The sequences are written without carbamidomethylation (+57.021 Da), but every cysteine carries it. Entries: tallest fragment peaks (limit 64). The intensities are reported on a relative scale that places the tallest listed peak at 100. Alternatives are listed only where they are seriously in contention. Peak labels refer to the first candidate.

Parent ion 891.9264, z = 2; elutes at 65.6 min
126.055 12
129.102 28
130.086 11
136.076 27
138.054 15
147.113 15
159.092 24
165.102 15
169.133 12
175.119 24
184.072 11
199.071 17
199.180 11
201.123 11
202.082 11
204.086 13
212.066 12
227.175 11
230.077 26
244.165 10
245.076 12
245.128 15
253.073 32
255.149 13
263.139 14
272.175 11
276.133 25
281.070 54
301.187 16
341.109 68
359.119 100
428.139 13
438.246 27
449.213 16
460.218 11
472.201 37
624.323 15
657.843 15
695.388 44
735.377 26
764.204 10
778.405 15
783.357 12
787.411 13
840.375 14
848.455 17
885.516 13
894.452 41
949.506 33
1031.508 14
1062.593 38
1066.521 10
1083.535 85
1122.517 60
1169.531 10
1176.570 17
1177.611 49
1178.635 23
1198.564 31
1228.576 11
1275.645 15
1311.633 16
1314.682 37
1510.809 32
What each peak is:
147.11 y1 +K
244.17 y2 +P
301.19 y3 +G
438.25 y4 +H
624.32 y5 +W
1083.54 y9
1198.56 y10 +D
1311.63 y11 +I
230.08 b2 +NS[Formyl]
359.12 b3 +E
472.20 b4 +L
129.10 y1-H2O
130.09 y1-NH3
212.07 b2-H2O
341.11 b3-H2O
202.08 a2
460.22 int(PSFQ)
783.36 int(PSFQWH)
159.09 imm. W
Best hit: NS[Formyl]ELIDPSFQWHGPK, probability 0.55 / [Formyl]-NSELIDPSFQWHGPK, probability 0.30

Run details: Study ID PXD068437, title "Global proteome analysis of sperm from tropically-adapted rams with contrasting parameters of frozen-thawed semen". The sample under study is from Ovis aries. Washed sperm lysed in urea buffer, acetone-precipitated, reduced with DTT, alkylated with iodoacetamide, trypsin digested, C18 desalted; nano-UHPLC C18 with 170 min gradient, Q Exactive Plus, positive-mode DDA top-20 HCD, technical duplicates. The sample: strain: hair sheep. Proteins were digested with trypsin. Acquired on Q Exactive Plus.